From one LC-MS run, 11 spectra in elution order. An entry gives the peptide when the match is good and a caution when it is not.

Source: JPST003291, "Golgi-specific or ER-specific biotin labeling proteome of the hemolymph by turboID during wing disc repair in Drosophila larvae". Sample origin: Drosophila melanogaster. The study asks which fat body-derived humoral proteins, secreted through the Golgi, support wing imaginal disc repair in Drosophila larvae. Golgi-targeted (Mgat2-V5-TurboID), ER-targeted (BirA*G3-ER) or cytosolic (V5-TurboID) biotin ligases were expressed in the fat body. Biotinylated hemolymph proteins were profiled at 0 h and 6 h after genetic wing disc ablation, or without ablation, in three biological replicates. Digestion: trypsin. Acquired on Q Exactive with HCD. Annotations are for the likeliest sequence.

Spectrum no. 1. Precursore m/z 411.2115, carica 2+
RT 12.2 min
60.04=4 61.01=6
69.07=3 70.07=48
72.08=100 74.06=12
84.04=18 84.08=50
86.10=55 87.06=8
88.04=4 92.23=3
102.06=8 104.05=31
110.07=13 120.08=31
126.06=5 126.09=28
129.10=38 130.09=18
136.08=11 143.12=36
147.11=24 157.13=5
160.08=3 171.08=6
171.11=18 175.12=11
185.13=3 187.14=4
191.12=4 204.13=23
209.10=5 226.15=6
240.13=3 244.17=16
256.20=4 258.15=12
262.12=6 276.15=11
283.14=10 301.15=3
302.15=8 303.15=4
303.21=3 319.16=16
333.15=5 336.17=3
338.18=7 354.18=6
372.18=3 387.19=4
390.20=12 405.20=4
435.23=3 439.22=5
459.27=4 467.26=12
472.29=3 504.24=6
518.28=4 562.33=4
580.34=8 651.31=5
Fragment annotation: [(72.08, "V immonium"), (84.08, "K-NH3 immonium"), (87.06, "N immonium"), (120.08, "F immonium"), (129.10, "y1-H2O"), (130.09, "y1-NH3"), (143.12, "a2"), (147.11, "y1"), (171.11, "b2"), (204.13, "y2"), (301.15, "y3-H2O"), (319.16, "y3"), (333.15, "internal AFN"), (372.18, "y4-H2O"), (390.20, "y4"), (504.24, "y5"), (651.31, "y6")]
What it could be:
1. VAFNAN[Deamidated]GK: confident
Modifications: deamidation on N6 | Monoisotopic mass: 820.4079 Da | Source protein: Apolipophorins (apolpp, Q9V496) | Protein positions: 2193-2200 | Taxon: Drosophila melanogaster

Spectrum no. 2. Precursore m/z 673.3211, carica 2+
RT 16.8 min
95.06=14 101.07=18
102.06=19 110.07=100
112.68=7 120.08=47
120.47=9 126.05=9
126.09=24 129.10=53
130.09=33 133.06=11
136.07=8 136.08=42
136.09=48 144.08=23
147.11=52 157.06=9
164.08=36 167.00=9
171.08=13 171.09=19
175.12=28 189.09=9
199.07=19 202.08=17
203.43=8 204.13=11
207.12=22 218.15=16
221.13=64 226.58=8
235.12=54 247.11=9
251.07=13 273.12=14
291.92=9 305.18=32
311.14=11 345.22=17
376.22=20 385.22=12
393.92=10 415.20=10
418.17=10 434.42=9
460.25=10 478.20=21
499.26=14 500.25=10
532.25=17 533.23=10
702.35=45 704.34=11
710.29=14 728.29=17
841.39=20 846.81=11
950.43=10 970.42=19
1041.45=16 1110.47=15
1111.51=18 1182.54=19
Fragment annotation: [(101.07, "Q immonium"), (102.06, "E immonium"), (110.07, "H immonium"), (129.10, "y1-H2O"), (130.09, "y1-NH3"), (136.08, "Y immonium"), (136.09, "a1"), (147.11, "y1"), (164.08, "b1"), (207.12, "a2"), (218.15, "y2"), (235.12, "b2"), (305.18, "y3"), (376.22, "y4"), (478.20, "b4"), (710.29, "b6-H2O"), (728.29, "b6"), (841.39, "b7"), (970.42, "b8"), (1041.45, "b9"), (1110.47, "b10-H2O"), (1111.51, "y10"), (1182.54, "y11")]
What it could be:
1. [Delta:H(2)C(2)]-HAQDYSLEASAK: leaning

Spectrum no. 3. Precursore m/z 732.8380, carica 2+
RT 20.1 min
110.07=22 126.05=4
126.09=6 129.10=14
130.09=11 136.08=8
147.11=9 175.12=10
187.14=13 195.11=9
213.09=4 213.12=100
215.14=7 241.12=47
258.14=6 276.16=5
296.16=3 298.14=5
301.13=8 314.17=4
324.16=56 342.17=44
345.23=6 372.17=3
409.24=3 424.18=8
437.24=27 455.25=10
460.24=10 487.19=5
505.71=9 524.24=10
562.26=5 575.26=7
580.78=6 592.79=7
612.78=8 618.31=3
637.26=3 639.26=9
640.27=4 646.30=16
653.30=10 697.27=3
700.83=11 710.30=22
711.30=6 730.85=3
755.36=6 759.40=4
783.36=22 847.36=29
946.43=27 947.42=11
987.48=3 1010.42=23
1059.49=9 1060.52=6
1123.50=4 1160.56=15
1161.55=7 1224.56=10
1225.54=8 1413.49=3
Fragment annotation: [(110.07, "H immonium"), (129.10, "y1-H2O"), (130.09, "y1-NH3"), (136.08, "Y immonium"), (147.11, "y1"), (187.14, "internal TI-CO"), (213.12, "a2"), (215.14, "internal TI"), (241.12, "b2"), (258.14, "y2-H2O"), (276.16, "y2"), (301.13, "internal YH"), (314.17, "a3"), (324.16, "b3-H2O"), (342.17, "b3"), (372.17, "internal YHA"), (424.18, "y7++"), (437.24, "b4-H2O"), (455.25, "b4"), (460.24, "y4-CH4SO"), (505.71, "y8++"), (524.24, "y4"), (562.26, "y9++"), (575.26, "y5-CH4SO"), (580.78, "y10-CH4SO++"), (612.78, "y10++"), (618.31, "b5"), (653.30, "y11-H2O++"), (710.30, "y6"), (755.36, "b6"), (783.36, "y7-CH4SO"), (847.36, "y7"), (946.43, "y8-CH4SO"), (1010.42, "y8"), (1160.56, "y10-CH4SO"), (1224.56, "y10")]
What it could be:
1. [Delta:H(2)C(2)]-DVTIYHADTM[Oxidation]EK: fairly confident
Modifications: an acetaldehyde adduct on the N-terminus and oxidation on M10 | Monoisotopic mass: 1463.6602 Da | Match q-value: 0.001 | Source protein: Larval serum protein 1 alpha chain (Lsp1alpha, P11995) | Protein positions: 777-788 | Taxon: Drosophila melanogaster

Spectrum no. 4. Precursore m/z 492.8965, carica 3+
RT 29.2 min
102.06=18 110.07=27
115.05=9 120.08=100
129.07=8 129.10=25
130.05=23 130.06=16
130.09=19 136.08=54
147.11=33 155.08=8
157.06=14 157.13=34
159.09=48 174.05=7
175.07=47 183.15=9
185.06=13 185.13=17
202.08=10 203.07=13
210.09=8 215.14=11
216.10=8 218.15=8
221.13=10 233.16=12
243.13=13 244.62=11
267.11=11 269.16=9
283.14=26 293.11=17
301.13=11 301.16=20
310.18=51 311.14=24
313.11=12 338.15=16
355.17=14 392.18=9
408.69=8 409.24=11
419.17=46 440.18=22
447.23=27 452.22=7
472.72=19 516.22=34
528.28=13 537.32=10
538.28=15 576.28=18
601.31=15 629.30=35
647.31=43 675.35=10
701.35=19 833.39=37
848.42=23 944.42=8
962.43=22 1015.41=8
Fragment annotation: [(102.06, "E immonium"), (110.07, "H immonium"), (129.10, "y1-H2O"), (130.09, "y1-NH3"), (136.08, "Y immonium"), (147.11, "y1"), (157.13, "internal AL-CO"), (159.09, "W immonium"), (175.07, "a2"), (185.06, "b2-H2O"), (185.13, "internal AL"), (203.07, "b2"), (215.14, "internal LE-CO"), (216.10, "internal SQ"), (243.13, "internal LE"), (267.11, "internal EH"), (301.13, "internal HY"), (310.18, "y2"), (313.11, "b3-H2O"), (338.15, "internal AEH"), (408.69, "y6-NH3++"), (447.23, "y3"), (472.72, "y7-H2O++"), (576.28, "y4"), (629.30, "y5-H2O"), (647.31, "y5"), (833.39, "y6"), (944.42, "y7-H2O"), (962.43, "y7")]
What it could be:
1. DSQALEWAEHYK: confident
Modifications: none | Monoisotopic mass: 1475.6681 Da | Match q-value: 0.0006 | Source protein: Larval serum protein 2 (Lsp2, Q24388) | Protein positions: 172-183 | Taxon: Drosophila melanogaster | Peptide ends: one end was not made by the enzyme

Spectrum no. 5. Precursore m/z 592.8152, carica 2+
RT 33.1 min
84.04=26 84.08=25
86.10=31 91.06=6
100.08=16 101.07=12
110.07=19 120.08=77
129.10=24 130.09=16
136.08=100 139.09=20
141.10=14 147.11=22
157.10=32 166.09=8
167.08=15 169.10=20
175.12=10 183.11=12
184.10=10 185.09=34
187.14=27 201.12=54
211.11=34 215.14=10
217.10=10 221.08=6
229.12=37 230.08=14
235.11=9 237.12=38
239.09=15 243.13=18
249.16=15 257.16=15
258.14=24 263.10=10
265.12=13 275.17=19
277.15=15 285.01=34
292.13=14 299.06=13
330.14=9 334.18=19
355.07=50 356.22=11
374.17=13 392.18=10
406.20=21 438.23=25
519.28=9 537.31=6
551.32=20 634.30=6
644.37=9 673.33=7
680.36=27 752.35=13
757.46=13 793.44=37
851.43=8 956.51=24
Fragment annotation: [(84.04, "E-H2O immonium"), (84.08, "K-NH3 immonium"), (86.10, "L/I immonium"), (100.08, "a1"), (101.07, "Q immonium"), (129.10, "y1-H2O"), (130.09, "y1-NH3"), (136.08, "Y immonium"), (147.11, "y1"), (201.12, "a2"), (211.11, "b2-H2O"), (229.12, "b2"), (257.16, "y2-H2O"), (258.14, "y2-NH3"), (275.17, "y2"), (356.22, "internal LEL"), (374.17, "b3-H2O"), (392.18, "b3"), (406.20, "internal YLE"), (438.23, "y3"), (519.28, "internal YLEL"), (551.32, "y4"), (634.30, "b5"), (680.36, "y5"), (793.44, "y6"), (956.51, "y7")]
What it could be:
1. [Delta:H(2)C(2)]-TTYLELYQK: fairly confident
Modifications: an acetaldehyde adduct on the N-terminus | Monoisotopic mass: 1183.6125 Da | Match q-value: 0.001 | Source protein: Larval serum protein 2 (Lsp2, Q24388) | Protein positions: 579-587 | Taxon: Drosophila melanogaster

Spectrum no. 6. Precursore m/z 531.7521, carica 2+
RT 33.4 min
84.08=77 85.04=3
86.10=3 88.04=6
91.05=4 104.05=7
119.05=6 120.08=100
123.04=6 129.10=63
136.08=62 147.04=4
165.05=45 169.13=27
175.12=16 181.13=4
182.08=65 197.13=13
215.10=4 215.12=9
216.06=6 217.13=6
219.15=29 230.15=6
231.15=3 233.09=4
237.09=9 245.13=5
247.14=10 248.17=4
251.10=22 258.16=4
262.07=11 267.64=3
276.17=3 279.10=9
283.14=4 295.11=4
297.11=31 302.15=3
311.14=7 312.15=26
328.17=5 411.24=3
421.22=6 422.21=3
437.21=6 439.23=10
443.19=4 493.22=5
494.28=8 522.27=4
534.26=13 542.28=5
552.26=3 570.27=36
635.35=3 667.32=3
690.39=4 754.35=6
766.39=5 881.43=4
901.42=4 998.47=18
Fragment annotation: [(84.08, "K-NH3 immonium"), (88.04, "D immonium"), (104.05, "M immonium"), (120.08, "F immonium"), (136.08, "Y immonium"), (169.13, "internal PV-CO"), (182.08, "y1"), (197.13, "internal PV"), (215.10, "internal VD"), (248.17, "a2"), (258.16, "b2-H2O"), (276.17, "b2"), (279.10, "y2-H2O"), (283.14, "internal FY-CO"), (295.11, "internal YM"), (297.11, "y2"), (311.14, "internal FY"), (312.15, "internal PVD"), (328.17, "internal MPV"), (411.24, "a3"), (421.22, "b3-H2O"), (439.23, "b3"), (443.19, "internal MPVD"), (493.22, "y4"), (542.28, "a4"), (552.26, "b4-H2O"), (570.27, "b4"), (667.32, "b5"), (766.39, "b6"), (881.43, "b7")]
What it could be:
1. KFYMPVDY: confident
Modifications: none | Monoisotopic mass: 1061.4892 Da | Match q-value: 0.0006 | Peptide ends: one end was not made by the enzyme

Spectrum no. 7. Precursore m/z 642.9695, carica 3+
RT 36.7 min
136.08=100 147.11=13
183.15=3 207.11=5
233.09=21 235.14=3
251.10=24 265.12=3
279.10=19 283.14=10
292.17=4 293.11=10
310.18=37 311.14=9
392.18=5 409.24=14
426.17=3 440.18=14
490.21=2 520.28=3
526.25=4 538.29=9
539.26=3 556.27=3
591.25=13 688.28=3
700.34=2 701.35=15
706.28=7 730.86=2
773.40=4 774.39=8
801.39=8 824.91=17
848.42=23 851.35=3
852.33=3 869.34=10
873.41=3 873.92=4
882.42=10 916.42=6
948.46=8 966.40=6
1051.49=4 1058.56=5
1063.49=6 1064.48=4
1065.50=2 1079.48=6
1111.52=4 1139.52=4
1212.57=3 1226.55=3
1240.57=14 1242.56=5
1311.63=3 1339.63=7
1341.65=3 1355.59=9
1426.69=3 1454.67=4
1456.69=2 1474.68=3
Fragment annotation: [(136.08, "Y immonium"), (147.11, "y1"), (251.10, "a2"), (265.12, "internal YE-CO"), (279.10, "b2"), (283.14, "internal FY-CO"), (292.17, "y2-H2O"), (293.11, "internal YE"), (310.18, "y2"), (311.14, "internal FY"), (392.18, "internal YEV"), (409.24, "y3"), (426.17, "b7-H2O++"), (440.18, "internal FYE"), (490.21, "internal SMRD"), (520.28, "y4-H2O"), (538.29, "y4"), (701.35, "y5"), (730.86, "y11++"), (774.39, "y12++"), (824.91, "y13++"), (848.42, "y6"), (869.34, "b7"), (873.41, "y14-H2O++"), (882.42, "y14++"), (966.40, "b8"), (1051.49, "a9"), (1058.56, "y8"), (1079.48, "b9"), (1226.55, "b10")]
What it could be:
1. YDTSMRDPIFYEVYK: confident
Modifications: none | Monoisotopic mass: 1925.8870 Da | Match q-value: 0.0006 | Source protein: Larval serum protein 2 (Lsp2, Q24388) | Protein positions: 400-414 | Taxon: Drosophila melanogaster | Peptide ends: one end was not made by the enzyme

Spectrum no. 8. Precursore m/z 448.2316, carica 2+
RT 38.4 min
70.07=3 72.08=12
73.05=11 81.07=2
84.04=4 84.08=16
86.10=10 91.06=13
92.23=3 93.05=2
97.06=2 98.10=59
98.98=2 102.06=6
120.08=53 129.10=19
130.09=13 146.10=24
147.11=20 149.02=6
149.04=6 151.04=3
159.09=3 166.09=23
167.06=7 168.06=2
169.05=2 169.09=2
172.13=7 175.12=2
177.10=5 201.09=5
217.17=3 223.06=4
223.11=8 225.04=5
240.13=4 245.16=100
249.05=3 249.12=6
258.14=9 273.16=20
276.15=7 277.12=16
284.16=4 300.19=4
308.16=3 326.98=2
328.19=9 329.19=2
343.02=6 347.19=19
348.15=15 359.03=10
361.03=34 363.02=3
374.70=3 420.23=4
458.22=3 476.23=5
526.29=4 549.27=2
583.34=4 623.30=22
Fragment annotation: [(72.08, "V immonium"), (84.04, "E-H2O immonium"), (84.08, "K-NH3 immonium"), (102.06, "E immonium"), (120.08, "F immonium"), (129.10, "y1-H2O"), (130.09, "y1-NH3"), (146.10, "a1"), (147.11, "y1"), (201.09, "internal EA"), (245.16, "a2"), (249.12, "internal FE-CO"), (258.14, "y2-H2O"), (273.16, "b2"), (276.15, "y2"), (277.12, "internal FE"), (347.19, "y3"), (348.15, "internal FEA"), (420.23, "b3"), (458.22, "y4-H2O"), (476.23, "y4"), (549.27, "b4"), (623.30, "y5")]
What it could be:
1. [Delta:H(2)C(2)]-FVFEAEK: fairly confident
Modifications: an acetaldehyde adduct on the N-terminus | Monoisotopic mass: 894.4487 Da | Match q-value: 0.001 | Source protein: Larval serum protein 1 beta chain (Lsp1beta, P11996) | Protein positions: 173-179 | Taxon: Drosophila melanogaster

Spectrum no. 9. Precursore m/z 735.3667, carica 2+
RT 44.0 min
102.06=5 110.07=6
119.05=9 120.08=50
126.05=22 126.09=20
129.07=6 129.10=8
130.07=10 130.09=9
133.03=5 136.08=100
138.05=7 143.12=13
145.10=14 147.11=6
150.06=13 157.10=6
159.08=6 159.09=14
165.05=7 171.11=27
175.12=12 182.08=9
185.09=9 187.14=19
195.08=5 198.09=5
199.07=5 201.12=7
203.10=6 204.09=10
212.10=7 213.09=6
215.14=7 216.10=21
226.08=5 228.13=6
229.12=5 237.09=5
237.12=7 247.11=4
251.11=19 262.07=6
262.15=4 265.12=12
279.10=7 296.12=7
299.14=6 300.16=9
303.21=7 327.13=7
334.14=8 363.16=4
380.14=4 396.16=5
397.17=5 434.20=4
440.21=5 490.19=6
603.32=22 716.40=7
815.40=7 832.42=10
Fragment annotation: [(120.08, "F immonium"), (136.08, "Y immonium"), (143.12, "a2"), (171.11, "b2"), (182.08, "y1"), (279.10, "y2-NH3"), (296.12, "y2"), (300.16, "internal ALD"), (363.16, "internal TNF"), (380.14, "y3-NH3"), (397.17, "y3"), (434.20, "internal ATNF"), (832.42, "b8")]
What it could be:
1. VALDATNFLQTNY: leaning

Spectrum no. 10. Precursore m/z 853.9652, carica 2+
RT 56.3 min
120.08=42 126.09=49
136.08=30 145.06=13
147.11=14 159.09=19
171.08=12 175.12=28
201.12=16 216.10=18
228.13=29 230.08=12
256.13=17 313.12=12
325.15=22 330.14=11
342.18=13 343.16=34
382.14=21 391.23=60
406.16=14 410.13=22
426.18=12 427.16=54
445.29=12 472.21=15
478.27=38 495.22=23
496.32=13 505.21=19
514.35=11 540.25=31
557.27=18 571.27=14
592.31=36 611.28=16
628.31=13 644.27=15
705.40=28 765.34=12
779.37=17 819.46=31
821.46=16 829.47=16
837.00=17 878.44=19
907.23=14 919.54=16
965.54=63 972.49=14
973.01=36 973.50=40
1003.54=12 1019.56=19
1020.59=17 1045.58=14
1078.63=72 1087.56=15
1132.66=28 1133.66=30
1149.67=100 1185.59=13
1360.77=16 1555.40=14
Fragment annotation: [(120.08, "F immonium"), (145.06, "b2"), (147.11, "y1"), (216.10, "b3"), (228.13, "internal NL"), (313.12, "b4-NH3"), (330.14, "b4"), (342.18, "internal NNL"), (391.23, "y3"), (426.18, "b5-H2O"), (427.16, "b5-NH3"), (445.29, "internal ALLF"), (478.27, "y4"), (540.25, "b6-NH3"), (557.27, "b6"), (592.31, "y5"), (611.28, "b7-NH3"), (628.31, "b7"), (705.40, "y6"), (965.54, "y8"), (1078.63, "y9"), (1132.66, "y10-NH3"), (1133.66, "y10-NH3 isotope"), (1149.67, "y10")]
What it could be:
1. SGANNLALLFLNSPFK with an M+1 precursor: confident
Modifications: none | Monoisotopic mass: 1704.9199 Da | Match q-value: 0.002 | Source protein: Phenoloxidase-activating factor 2 (SPH93, Q9VJD7) | Protein positions: 331-346 | Taxon: Drosophila melanogaster

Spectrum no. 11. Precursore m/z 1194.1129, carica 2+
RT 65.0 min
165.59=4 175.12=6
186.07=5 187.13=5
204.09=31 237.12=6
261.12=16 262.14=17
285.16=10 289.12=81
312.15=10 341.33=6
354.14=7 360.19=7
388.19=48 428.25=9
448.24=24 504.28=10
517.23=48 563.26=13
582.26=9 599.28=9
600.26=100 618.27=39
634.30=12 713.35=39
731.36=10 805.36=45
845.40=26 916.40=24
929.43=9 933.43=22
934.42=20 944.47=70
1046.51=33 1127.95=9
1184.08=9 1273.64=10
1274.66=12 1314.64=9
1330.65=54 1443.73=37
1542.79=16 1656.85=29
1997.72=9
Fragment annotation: [(261.12, "a2"), (262.14, "y2"), (285.16, "internal LGN"), (289.12, "b2"), (360.19, "a3"), (388.19, "b3"), (428.25, "internal TINV"), (448.24, "y4"), (517.23, "b4"), (563.26, "y5"), (600.26, "b5-H2O"), (618.27, "b5"), (634.30, "y6"), (713.35, "b6-H2O"), (731.36, "b6"), (805.36, "y8"), (845.40, "b7"), (916.40, "y9-NH3"), (933.43, "y9"), (944.47, "b8"), (1046.51, "y10"), (1273.64, "y12"), (1330.65, "y13"), (1443.73, "y14"), (1542.79, "y15"), (1656.85, "y16")]
What it could be:
1. [Delta:H(2)C(2)]-FDVETINVLGNIIQGNADSVDK: fairly confident
Modifications: an acetaldehyde adduct on the N-terminus | Monoisotopic mass: 2386.2016 Da | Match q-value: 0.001 | Source protein: Larval serum protein 2 (Lsp2, Q24388) | Protein positions: 345-366 | Taxon: Drosophila melanogaster